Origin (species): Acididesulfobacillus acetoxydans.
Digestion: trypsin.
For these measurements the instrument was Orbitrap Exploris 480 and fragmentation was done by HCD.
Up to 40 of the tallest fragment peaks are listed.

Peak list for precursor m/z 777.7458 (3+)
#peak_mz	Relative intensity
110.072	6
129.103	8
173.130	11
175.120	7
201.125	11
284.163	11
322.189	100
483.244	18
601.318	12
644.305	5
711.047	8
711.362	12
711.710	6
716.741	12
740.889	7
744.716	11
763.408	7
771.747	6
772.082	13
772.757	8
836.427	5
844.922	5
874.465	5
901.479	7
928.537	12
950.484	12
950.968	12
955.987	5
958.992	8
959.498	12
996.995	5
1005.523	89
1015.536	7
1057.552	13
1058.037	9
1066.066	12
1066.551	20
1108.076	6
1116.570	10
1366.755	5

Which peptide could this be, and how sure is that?
VTTLDLNQLPRDESGRVDFR [99%]

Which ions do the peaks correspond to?
173.130	a2
175.120	y1
201.125	b2
284.163	b3-H2O
322.189	y2
483.244	y8²⁺
771.747	p-H2O³⁺
772.082	p-NH3³⁺
836.427	y7
844.922	y14²⁺
901.479	y15²⁺
950.484	y16-NH3²⁺
958.992	y16²⁺
959.498	y16²⁺ iso1
996.995	b18-NH3²⁺
1005.523	b18²⁺
1015.536	y17²⁺
1057.552	y18-NH3²⁺
1066.066	y18²⁺
1108.076	y19-NH3²⁺
1116.570	y19²⁺
1366.755	b12

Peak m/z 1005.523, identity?
Ion b18²⁺ is the peak at m/z 1005.523: the first 18 residues (VTTLDLNQLPRDESGRVD), charge 2+.